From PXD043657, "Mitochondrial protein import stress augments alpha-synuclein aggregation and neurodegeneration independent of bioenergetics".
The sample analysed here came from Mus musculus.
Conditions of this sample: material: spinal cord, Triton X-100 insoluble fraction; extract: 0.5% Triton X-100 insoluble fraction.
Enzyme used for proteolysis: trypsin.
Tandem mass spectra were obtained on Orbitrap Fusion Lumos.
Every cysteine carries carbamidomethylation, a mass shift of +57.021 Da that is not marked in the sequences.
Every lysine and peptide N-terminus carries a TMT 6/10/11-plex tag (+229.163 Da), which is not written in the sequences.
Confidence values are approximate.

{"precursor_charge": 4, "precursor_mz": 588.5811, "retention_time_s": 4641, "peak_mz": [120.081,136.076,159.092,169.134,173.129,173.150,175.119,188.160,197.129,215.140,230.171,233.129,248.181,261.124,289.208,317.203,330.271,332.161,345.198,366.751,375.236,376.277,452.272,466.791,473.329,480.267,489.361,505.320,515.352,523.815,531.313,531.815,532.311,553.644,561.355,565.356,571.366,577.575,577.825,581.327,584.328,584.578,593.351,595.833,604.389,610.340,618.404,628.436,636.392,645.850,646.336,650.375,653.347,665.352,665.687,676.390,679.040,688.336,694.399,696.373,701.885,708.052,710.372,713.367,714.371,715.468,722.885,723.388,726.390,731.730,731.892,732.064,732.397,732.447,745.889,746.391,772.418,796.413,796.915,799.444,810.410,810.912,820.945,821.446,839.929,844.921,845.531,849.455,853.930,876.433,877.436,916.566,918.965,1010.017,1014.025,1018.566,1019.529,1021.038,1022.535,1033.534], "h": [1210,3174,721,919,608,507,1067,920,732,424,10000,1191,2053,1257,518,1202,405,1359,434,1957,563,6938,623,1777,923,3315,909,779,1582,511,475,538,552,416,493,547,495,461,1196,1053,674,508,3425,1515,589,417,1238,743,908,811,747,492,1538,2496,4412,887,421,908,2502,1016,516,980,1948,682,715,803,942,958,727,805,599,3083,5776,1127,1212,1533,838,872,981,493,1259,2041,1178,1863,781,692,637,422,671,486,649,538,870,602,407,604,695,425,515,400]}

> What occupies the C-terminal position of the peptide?
Lysine (K)

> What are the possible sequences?
SYLTPVRDEEAESLRK (99%)

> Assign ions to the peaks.
136.076: immonium Y
230.171: whole tag
289.208: a1
317.203: b1
366.751: y4++
376.277: y1
452.272: a2
466.791: y6++
480.267: b2
515.352: y2-NH3
523.815: b7++
531.313: y7++
531.815: y7++ iso1
532.311: y7++ iso2
565.356: a3
581.327: b8++
584.328: p-NH3++++
584.578: p-NH3++++ iso1
593.351: b3
595.833: y8++
628.436: y3-NH3
645.850: b9++
653.347: y9++
676.390: b4-H2O
679.040: y15+++
694.399: b4
710.372: b10++
715.468: y4-NH3
722.885: y10-NH3++
723.388: y10-NH3++ iso1
745.889: b11++
746.391: b11++ iso1
772.418: y11-NH3++
810.410: b12++
810.912: b12++ iso1
820.945: y12-NH3++
821.446: y12-NH3++ iso1
844.921: b13-H2O++
853.930: b13++